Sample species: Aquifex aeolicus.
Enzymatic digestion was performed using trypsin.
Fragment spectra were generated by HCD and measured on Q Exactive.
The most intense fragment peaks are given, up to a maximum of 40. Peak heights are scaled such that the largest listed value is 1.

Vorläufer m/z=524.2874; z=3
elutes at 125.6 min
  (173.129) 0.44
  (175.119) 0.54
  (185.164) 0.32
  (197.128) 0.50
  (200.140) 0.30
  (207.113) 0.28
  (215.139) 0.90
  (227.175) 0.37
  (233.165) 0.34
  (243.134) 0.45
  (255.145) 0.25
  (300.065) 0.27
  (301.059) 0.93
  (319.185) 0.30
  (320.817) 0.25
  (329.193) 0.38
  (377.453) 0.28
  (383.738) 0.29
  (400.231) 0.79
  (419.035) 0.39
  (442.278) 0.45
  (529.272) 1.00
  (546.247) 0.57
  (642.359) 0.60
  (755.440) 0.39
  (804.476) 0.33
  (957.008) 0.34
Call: no peptide assigned
Observed mass: 1569.840 Da